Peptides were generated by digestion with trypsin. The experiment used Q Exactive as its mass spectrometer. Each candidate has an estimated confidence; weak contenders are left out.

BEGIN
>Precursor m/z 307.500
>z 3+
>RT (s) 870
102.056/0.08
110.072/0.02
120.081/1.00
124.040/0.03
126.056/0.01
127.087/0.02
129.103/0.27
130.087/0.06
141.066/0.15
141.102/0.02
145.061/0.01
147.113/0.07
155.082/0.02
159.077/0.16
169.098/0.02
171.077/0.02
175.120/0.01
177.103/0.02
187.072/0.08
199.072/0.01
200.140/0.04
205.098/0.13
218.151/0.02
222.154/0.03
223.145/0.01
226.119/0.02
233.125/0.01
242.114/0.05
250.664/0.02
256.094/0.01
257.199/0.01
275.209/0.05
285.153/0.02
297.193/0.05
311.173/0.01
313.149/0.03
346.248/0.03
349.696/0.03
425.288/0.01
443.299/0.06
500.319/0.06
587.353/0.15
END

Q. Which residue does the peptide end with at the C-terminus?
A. The residue is lysine (K).

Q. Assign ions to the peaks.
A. 147.113 y1 | 275.209 y2 | 346.248 y3 | 443.299 y4 | 222.154 y4++ | 500.319 y5 | 250.664 y5++ | 587.353 y6 | 205.098 b2 | 129.103 y1-H2O | 130.087 y1-NH3 | 257.199 y2-H2O | 425.288 y4-H2O | 349.696 y7-H2O++ | 177.103 a2 | 127.087 int GP-CO | 141.102 int PA-CO | 145.061 int SG | 155.082 int GP | 159.077 int GE-CO | 169.098 int PA | 187.072 int GE | 200.140 int AK | 226.119 int GPA | 242.114 int SGP | 297.193 int PAK | 313.149 int SGPA | 102.056 imm E | 120.081 imm F

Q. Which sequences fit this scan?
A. FGESGPAKK, almost certain

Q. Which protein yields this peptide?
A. Transketolase (tkt, A0A0B7GWP7, Treponema phagedenis), residues 632 to 640 (other genes whose proteins hold it: 1).

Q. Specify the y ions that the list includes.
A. y1, y2, y3, y4, y5 and y6.

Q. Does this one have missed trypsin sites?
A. Yes, 1: after K8.